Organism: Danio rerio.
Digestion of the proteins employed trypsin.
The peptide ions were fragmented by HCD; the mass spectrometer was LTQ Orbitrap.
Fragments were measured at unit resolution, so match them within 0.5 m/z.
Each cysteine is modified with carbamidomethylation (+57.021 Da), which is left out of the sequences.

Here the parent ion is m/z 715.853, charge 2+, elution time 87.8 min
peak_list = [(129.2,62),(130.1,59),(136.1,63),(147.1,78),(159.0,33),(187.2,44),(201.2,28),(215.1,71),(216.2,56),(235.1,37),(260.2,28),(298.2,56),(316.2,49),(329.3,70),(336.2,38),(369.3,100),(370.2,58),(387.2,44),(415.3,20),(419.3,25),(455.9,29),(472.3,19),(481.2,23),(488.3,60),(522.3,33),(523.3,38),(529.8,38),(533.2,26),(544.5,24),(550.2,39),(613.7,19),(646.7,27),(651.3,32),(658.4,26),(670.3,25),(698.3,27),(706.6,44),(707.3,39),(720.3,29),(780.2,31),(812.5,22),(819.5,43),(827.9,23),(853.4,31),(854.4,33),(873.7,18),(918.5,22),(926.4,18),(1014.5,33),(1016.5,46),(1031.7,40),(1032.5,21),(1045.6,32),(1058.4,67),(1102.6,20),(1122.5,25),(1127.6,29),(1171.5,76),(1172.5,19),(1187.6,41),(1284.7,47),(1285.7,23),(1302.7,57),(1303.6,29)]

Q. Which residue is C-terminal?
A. K, lysine.

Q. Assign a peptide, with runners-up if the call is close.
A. KDGNYSFMDLIK, 99%

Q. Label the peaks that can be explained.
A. y1+ (147.1); b10+ (1171.5); b9+ (1058.4); imm. Y (136.1); y1-H2O+ (129.2); y4+ (488.3); y11+ (1302.7); b11+ (1284.7); y8+ (1016.5); precursor-H2O++ (706.6); a4+ (387.2); y10+ (1187.6); b9++ (529.8); y7+ (853.4); y11+ isotope (1303.6); y2+ (260.2); b11+ isotope (1285.7); b7+ (812.5); b4+ (415.3); b10+ isotope (1172.5); b8++ (472.3); b8-NH3+ (926.4)

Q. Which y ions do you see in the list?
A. y1, y2, y4, y7, y8, y10 and y11.